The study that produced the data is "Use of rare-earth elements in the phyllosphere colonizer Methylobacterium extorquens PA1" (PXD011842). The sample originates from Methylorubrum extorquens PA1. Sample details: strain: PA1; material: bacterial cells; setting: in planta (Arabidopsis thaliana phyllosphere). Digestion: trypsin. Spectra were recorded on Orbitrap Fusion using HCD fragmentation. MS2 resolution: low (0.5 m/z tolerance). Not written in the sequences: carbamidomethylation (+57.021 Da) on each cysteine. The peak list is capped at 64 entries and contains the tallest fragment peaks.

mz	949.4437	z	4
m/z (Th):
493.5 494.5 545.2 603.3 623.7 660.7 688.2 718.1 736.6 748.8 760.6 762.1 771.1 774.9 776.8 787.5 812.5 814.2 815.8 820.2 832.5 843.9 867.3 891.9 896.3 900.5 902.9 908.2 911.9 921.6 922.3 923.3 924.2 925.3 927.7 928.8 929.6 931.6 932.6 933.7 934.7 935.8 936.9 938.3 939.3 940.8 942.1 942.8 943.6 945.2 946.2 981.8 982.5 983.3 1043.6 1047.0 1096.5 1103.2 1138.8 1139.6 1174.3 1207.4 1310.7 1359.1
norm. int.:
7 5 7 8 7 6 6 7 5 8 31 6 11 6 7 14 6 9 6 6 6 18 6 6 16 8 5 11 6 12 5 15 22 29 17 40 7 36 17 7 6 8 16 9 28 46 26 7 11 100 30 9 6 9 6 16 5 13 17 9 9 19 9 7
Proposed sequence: VGDGACDTACAEIQAALETAGLSVLYDDRDERPGAK
Confidence: probable
Calculated monoisotopic mass: 3793.7523 Da
Mass error: -1.7 ppm
Intensity explained: 36%
Bonds covered: 9 of 35
Source protein: Proline--tRNA ligase (proS, A9W1L5)
Residues: 356-391
Neutral mass: 3793.746 Da
Order taken from the database: V1-E12, I13-A15, G21-D27, R29-K36
Annotation: 928.8 (y8), 1043.6 (y9), 896.3 (y16(2+)), 931.6 (y17(2+)), 981.8 (y18(2+)), 1047.0 (y19(2+)), 1103.2 (y20(2+)), 1138.8 (y21(2+)), 1207.4 (b12), 760.6 (b15(2+)), 1174.3 (y22(2+) or b33(3+)), 945.2 (prec-H2O(4+))